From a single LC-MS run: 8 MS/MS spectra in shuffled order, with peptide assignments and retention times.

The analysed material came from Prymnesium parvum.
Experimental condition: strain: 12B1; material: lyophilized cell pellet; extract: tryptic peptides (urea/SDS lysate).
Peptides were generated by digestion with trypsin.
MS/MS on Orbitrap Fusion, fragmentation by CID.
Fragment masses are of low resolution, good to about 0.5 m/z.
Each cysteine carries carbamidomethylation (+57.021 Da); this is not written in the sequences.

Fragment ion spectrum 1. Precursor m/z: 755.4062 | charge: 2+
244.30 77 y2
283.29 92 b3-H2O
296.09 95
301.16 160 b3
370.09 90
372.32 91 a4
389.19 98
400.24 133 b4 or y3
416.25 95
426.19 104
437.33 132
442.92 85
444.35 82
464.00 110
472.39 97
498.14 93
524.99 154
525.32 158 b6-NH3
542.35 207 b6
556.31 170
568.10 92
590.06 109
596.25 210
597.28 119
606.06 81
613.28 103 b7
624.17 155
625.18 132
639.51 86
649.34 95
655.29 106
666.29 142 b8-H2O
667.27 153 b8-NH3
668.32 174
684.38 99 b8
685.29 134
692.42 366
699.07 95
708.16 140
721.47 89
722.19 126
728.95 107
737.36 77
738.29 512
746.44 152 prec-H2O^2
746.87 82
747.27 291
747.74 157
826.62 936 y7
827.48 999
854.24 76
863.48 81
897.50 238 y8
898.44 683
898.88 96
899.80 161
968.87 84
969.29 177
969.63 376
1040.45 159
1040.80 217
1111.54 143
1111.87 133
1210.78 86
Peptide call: SNVVAAAAPSQNRPK 0.99
Retention time: 25.4 min

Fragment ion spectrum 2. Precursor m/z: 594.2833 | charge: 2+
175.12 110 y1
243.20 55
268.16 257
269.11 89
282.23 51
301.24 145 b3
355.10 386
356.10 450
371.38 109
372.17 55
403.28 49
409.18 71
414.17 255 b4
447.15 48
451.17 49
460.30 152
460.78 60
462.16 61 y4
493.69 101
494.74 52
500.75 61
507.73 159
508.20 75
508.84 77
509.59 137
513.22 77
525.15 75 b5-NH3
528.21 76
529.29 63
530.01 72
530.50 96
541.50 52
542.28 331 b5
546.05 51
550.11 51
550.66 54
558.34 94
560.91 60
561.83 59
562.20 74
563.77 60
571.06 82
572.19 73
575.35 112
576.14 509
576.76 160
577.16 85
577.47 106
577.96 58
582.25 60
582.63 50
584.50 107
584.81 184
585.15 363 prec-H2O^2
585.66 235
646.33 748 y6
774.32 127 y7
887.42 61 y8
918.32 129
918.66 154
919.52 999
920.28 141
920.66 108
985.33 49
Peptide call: GNEIQPSSEAR 0.99
Retention time: 21.7 min

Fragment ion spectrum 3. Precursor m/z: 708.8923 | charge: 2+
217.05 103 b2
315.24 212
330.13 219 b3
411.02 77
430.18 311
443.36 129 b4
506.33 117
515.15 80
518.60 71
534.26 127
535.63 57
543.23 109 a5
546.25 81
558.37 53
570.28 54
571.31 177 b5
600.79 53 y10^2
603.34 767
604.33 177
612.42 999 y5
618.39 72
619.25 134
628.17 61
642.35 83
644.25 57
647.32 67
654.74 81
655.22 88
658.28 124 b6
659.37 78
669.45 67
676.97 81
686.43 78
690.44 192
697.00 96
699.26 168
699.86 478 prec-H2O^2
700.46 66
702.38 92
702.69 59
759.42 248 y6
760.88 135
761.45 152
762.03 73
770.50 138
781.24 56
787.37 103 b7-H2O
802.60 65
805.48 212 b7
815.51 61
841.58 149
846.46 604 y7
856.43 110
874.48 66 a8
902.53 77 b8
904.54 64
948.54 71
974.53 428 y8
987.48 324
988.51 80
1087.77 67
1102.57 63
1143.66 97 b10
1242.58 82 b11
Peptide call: SELLQSFPQLVR 0.99
Retention time: 101.1 min

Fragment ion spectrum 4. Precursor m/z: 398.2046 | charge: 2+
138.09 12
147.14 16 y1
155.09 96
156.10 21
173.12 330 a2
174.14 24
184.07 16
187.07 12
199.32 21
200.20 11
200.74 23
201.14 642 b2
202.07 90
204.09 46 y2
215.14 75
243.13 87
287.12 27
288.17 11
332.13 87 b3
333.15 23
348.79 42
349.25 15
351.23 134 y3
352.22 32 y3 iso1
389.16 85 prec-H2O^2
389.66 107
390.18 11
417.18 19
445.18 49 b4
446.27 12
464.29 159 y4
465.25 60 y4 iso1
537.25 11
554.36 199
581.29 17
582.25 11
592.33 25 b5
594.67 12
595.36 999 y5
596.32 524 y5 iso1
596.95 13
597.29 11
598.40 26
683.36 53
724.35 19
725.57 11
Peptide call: AEMIFGK 0.99
Retention time: 53.9 min

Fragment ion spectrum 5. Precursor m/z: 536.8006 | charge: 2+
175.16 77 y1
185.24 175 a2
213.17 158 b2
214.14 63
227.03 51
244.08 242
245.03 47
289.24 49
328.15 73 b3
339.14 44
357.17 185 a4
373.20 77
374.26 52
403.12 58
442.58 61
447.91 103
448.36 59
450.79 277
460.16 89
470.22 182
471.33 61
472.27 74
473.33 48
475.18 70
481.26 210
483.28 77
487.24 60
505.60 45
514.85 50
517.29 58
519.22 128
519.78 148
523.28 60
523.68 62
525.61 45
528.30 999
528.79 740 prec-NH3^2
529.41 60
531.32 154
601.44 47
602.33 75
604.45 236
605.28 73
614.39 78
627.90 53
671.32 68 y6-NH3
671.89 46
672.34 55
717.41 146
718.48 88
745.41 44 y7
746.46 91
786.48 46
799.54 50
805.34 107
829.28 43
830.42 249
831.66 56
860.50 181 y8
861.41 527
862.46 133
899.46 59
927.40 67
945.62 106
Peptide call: VLDGSEALLR 0.99
Retention time: 68.5 min

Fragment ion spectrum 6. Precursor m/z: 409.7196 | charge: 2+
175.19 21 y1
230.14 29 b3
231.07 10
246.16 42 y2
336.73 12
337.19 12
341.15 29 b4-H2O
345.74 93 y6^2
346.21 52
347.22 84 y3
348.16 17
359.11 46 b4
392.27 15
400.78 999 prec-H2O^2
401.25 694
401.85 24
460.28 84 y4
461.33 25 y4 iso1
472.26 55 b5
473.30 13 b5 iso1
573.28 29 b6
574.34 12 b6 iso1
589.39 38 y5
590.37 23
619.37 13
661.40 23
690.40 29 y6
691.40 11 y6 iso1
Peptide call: GATEITAR 0.99
Retention time: 17.0 min

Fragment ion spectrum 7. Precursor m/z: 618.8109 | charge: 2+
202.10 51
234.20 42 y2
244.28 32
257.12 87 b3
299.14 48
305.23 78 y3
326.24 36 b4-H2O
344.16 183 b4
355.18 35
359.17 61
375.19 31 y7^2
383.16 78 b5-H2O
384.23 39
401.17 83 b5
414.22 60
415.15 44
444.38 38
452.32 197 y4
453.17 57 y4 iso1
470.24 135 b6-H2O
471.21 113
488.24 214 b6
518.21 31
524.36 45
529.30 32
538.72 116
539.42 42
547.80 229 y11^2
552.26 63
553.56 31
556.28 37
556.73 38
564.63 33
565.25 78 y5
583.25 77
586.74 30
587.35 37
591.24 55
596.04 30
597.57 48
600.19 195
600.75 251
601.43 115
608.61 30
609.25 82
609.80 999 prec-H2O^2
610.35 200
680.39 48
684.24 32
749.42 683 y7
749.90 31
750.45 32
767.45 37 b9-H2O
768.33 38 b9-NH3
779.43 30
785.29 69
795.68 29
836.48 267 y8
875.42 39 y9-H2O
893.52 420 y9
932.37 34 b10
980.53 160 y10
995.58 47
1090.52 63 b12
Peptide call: AANSGSPSIFASK 0.99
Retention time: 48.0 min

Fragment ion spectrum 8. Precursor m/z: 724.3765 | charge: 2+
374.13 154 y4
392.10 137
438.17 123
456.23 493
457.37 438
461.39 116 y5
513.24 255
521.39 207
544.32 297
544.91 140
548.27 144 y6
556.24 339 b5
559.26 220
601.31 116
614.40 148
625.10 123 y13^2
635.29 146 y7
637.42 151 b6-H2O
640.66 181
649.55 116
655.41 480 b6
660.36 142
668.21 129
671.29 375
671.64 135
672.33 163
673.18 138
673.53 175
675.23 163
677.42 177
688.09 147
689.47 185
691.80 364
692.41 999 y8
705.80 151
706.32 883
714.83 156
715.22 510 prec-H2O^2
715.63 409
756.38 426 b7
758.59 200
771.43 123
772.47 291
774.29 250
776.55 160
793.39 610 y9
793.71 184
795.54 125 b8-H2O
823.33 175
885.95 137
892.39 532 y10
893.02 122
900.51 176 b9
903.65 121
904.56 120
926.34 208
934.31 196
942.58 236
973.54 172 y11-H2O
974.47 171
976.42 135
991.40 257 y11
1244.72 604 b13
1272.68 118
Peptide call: AQWAVVTGSSSGIGK 0.99
Retention time: 71.4 min